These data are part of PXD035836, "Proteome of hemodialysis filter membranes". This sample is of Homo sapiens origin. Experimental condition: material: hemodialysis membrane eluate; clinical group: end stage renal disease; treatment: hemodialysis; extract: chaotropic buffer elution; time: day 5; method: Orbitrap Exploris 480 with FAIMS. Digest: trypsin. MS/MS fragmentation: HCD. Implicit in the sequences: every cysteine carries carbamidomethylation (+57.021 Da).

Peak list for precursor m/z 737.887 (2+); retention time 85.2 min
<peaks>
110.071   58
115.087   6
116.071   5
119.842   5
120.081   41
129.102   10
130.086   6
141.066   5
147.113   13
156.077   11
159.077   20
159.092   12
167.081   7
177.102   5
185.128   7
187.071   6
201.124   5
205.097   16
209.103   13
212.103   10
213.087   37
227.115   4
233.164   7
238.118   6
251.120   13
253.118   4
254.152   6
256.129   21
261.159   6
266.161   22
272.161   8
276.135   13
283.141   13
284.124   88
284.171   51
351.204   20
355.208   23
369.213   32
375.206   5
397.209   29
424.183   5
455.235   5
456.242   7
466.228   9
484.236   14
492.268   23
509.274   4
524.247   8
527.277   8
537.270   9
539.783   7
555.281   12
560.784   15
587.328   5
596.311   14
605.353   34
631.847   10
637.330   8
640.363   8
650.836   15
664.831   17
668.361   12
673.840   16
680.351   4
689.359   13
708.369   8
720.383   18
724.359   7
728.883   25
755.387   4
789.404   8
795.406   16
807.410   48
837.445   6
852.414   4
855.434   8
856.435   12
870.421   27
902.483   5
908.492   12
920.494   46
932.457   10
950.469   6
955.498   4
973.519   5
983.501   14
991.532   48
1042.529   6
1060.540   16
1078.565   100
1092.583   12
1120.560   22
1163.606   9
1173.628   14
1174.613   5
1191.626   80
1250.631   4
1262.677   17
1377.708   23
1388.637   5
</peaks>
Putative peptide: PGALSELSDLHAHK, 0.99
Calculated mass: 1473.7576 Da; Organism: Bos taurus; Neutral mass: 1473.759 Da
Ions assigned: 110.071: Imm-H, 284.171: y2, 807.410: y7, 920.494: y8, 605.353: y5, 870.421: b9, 728.883: parent-H2O²⁺, 355.208: y3, 492.268: y4, 1377.708: y13, 266.161: y2-H2O, 1120.560: b11, 720.383: y6, 664.831: b13²⁺, 560.784: b11²⁺, 983.501: b10, 147.113: y1, 689.359: y13²⁺, 555.281: b6, 668.361: b7, 129.102: y1-H2O, 537.270: b6-H2O, 272.161: int ALS, 789.404: y7-H2O, 640.363: a7, 254.152: int ALS-H2O, 130.086: y1-NH3, 902.483: y8-H2O, 852.414: b9-H2O, 680.351: y13-H2O²⁺, 755.387: b8